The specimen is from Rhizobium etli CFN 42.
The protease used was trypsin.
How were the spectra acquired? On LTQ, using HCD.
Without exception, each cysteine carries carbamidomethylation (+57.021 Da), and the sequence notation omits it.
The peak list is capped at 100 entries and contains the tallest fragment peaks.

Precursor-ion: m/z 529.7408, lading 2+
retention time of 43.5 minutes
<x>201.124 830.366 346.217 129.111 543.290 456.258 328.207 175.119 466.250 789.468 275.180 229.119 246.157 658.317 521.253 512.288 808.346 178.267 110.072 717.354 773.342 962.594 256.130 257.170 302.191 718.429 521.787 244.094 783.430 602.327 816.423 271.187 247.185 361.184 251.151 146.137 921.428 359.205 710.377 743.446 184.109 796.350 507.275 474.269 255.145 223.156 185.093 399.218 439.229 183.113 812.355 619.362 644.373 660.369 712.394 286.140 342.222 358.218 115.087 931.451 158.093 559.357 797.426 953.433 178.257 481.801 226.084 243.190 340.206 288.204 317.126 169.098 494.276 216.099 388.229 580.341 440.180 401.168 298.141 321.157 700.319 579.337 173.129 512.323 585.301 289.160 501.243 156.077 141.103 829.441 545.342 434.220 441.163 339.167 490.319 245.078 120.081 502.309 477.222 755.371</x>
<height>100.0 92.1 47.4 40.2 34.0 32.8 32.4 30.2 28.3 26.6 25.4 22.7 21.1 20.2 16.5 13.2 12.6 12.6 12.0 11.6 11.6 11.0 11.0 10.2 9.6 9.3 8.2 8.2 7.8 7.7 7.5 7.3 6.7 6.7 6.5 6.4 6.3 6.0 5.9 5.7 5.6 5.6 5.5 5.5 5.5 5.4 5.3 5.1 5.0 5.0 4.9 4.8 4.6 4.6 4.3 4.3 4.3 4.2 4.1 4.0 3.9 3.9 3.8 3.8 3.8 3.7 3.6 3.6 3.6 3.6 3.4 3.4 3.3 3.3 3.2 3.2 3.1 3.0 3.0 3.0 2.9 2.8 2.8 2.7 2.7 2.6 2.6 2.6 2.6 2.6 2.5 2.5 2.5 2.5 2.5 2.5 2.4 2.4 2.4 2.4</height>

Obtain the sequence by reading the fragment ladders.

The precursor is at m/z 529.7408, its charge is 2+, and its neutral mass is 1057.467 Da.

y ladder (C-terminus first), start = water + proton (19.018):
y1 175.119: +156.101 = R
y3 359.205: +184.086 = possibly P + S
y4 456.258: +97.053 = P
y5 543.290: +87.032 = S
y6 658.317: +115.027 = D
y7 773.342: +115.025 = D
y8 830.366: +57.024 = G
Subtract the last y ion from the whole peptide (MH+): 228.11 = possibly D + L/I, or E + V, or M + P

Reading the b ions from the N-terminus, with a proton (1.007) as the start:
b2 229.119: +228.112 = possibly D + L/I, or E + V, or M + P
b3 286.140: +57.021 = G
b4 401.168: +115.028 = D

From these steps alone: {228.112}GDDSP{184.086}R.

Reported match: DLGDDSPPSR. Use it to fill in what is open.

228.112 Da is DL, whose residues add up to 228.111.
184.086 Da is PS, whose residues add up to 184.085.
Calculated mass 1057.468 Da; observed 1057.467 Da.

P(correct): 99%
Matched peaks: 158.093: y(1)-NH3; 175.119: y(1); 201.124: a(2); 229.119: b(2); 286.140: b(3); 359.205: y(3); 401.168: b(4); 439.229: y(4)-NH3; 456.258: y(4); 543.290: y(5); 658.317: y(6); 773.342: y(7); 812.355: y(8)-H2O; 830.366: y(8)